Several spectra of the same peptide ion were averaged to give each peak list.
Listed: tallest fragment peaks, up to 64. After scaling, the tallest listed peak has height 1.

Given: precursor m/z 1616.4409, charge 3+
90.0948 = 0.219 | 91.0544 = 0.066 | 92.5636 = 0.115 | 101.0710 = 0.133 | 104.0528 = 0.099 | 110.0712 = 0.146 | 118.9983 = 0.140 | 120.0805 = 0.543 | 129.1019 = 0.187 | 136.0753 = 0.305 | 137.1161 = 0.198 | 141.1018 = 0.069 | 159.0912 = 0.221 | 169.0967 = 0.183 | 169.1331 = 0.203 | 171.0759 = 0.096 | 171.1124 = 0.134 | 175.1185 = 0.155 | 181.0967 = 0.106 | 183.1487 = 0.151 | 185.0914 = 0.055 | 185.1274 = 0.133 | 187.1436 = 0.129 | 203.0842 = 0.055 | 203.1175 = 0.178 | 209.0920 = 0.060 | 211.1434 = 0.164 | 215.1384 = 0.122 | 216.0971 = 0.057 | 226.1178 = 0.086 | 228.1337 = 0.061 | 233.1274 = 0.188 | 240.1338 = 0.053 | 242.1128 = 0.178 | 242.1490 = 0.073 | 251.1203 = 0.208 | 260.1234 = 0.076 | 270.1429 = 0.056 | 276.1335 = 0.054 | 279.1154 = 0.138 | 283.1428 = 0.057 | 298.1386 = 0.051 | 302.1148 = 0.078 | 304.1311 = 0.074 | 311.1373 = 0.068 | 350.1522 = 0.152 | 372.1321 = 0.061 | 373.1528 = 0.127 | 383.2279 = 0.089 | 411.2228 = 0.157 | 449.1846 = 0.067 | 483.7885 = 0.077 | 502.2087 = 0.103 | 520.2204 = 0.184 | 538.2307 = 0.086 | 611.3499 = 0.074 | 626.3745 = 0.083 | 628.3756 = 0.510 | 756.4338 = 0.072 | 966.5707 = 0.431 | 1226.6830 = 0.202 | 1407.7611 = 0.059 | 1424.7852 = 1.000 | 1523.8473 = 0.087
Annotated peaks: y1 (175.1185), y6 (628.3756), y7 (756.4338), y9 (966.5707), y9 2+ (483.7885), y11 (1226.6830), y13 (1424.7852), y14 (1523.8473), b2 (279.1154), b5 (538.2307), y6-NH3 (611.3499), y13-NH3 (1407.7611), b4-H2O (449.1846), b5-H2O (520.2204), a2 (251.1203), internal-PL-CO (183.1487), internal-TL-CO (187.1436), internal-AM (203.0842), internal-PL (211.1434), internal-TL (215.1384), internal-QP (226.1178), internal-PGS (242.1128), internal-LQ (242.1490), internal-STA (260.1234), internal-QPG (283.1428), internal-TAM (304.1311), internal-FY (311.1373), internal-AMF (350.1522), internal-PVDV (411.2228), imm(Q) (101.0710), imm(M) (104.0528), imm(H) (110.0712), imm(F) (120.0805), imm(Y) (136.0753)
Ranking:
  FMSTAMFYPC(cam)N(deam)YGYIN(deam)HTLSLDGDPVDVLVPTPYPLQPGSVIR	60%

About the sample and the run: The analysed material came from Escherichia coli. The spectra were recorded with HCD fragmentation.